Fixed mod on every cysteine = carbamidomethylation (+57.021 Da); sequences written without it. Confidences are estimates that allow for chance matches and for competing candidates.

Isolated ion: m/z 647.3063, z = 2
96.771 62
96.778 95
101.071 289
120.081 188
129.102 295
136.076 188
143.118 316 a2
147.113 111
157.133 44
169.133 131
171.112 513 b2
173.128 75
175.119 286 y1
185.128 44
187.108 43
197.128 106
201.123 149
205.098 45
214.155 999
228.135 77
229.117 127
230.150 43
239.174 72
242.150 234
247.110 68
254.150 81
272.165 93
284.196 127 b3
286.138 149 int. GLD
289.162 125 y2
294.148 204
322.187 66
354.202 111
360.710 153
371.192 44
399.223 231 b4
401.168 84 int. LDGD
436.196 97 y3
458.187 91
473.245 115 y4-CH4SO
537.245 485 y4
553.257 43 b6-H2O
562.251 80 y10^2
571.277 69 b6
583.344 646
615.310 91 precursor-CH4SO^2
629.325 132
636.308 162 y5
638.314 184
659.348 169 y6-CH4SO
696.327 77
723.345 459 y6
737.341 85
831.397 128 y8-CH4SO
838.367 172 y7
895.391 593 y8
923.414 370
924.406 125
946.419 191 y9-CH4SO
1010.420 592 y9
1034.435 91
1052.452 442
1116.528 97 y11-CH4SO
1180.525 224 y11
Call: IGLDGDSVTM[Oxidation]NR, firm, 99%
Modifications: oxidation on M10 | Elemental formula: C51H88N16O21S | Calculated mass: 1292.6031 Da | Matched intensity: 46% | Backbone bonds with an ion: 11 of 11 | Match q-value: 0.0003 | Precursor neutral mass: 1292.598 Da

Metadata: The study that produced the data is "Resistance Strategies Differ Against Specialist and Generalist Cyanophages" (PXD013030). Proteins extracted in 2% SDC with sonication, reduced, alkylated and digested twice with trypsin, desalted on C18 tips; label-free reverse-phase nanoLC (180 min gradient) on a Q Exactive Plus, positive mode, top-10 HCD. The sample: organism: Synechococcus; treatment: cyanophage infection. The peptides come from proteins digested with trypsin. Ions fragmented via HCD.